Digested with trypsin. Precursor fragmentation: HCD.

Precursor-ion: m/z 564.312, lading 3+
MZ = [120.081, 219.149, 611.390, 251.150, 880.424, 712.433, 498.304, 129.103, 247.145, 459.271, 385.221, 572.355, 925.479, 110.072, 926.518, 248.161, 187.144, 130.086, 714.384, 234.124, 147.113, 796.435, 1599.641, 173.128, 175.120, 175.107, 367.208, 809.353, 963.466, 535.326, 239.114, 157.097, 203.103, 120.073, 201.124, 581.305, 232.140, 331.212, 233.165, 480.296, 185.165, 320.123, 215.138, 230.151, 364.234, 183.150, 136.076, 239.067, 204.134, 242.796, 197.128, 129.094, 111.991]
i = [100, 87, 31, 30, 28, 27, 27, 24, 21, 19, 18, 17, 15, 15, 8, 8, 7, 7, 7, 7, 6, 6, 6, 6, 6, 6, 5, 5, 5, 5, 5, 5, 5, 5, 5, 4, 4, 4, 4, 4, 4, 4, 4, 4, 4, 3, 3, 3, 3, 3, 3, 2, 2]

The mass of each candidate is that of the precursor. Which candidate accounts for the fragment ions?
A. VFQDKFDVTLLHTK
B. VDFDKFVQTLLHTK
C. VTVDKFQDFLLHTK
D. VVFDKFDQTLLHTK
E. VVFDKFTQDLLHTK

The answer is A.

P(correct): 99%
Fragment assignments:
m/z 110.072: imm H
m/z 120.081: imm F
m/z 129.103: y1-H2O
m/z 130.086: y1-NH3
m/z 147.113: y1
m/z 173.128: internal VT-CO
m/z 187.144: internal TL-CO
m/z 197.128: internal TL-H2O
m/z 201.124: internal VT
m/z 215.138: internal TL
m/z 219.149: a2
m/z 230.151: y2-H2O
m/z 239.114: internal HT
m/z 247.145: b2
m/z 248.161: y2
m/z 251.150: internal LH
m/z 364.234: internal LLH
m/z 367.208: y3-H2O
m/z 385.221: y3
m/z 480.296: y4-H2O
m/z 498.304: y4
m/z 611.390: y5
m/z 712.433: y6
m/z 714.384: y12-NH3 2+
m/z 796.435: y13 2+
m/z 880.424: b7
m/z 926.518: y8